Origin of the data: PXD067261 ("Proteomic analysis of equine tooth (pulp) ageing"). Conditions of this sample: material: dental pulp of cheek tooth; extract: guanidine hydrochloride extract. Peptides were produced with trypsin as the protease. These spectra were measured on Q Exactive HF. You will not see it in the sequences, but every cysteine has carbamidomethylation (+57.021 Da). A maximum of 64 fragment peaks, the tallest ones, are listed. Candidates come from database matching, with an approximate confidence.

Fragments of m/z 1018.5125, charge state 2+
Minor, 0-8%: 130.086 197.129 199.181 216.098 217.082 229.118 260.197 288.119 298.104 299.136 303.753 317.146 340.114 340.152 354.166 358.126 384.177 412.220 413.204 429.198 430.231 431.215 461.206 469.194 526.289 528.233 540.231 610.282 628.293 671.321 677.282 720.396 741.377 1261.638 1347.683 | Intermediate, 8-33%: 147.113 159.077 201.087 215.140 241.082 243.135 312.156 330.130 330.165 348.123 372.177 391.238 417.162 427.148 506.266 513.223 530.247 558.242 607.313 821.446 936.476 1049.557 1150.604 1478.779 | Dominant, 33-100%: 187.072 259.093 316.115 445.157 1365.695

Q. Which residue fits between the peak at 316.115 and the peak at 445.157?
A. The difference is 129.042, which corresponds to glutamate (E), residue mass 129.043.

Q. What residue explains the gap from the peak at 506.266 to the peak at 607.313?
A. Difference 101.047, in line with threonine (T) (residue mass 101.048).

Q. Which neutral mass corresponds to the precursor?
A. 2035.010 Da, from (m/z − 1.00728) × 2.

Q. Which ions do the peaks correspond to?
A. y1 +K 147.11, y2 +I 260.20, y3 +M 391.24, y4 +D 506.27, y5 +T 607.31, y6 +I 720.40, y7 +T 821.45, y8 +D 936.48, y9 +I 1049.56, y10 +T 1150.60, y12 +SQ 1365.70, y13 +I 1478.78, b2 +DA 187.07, b3 +E 316.12, b4 +E 445.16, b5 +I 558.24, b6 +I 671.32, y1-NH3 130.09, y11-NH3 1261.64, y12-H2O 1347.68, b3-H2O 298.10, b4-H2O 427.15, b5-H2O 540.23, a2 159.08, a3 288.12, a4 417.16, a5 530.25, internal TI-H2O 197.13, internal AE 201.09, internal TI 215.14, internal SQ 216.10, internal DT 217.08, internal ID 229.12, internal EE-H2O 241.08, internal EI 243.14, internal EE 259.09, internal SQT-H2O 299.14, internal TID-H2O 312.16, internal SQT 317.15, internal AEE 330.13, internal TID 330.17, internal TDM 348.12, internal EEI-H2O 354.17, internal EEI 372.18, internal ISQT 430.23, internal TIDT 431.22, internal ITDM 461.21

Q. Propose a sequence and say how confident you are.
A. DAEEIISQTIDTITDMIK
Confidence: 99%
Alternative assignments: none found

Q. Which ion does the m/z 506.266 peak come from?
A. You are looking at y4 at m/z 506.266, which corresponds to the last 4 residues (DMIK), charge 1+.

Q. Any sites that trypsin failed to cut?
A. Zero missed sites.

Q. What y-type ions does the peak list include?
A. y1, y2, y3, y4, y5, y6, y7, y8, y9, y10, y12 and y13.

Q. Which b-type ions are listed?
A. b2, b3, b4, b5 and b6.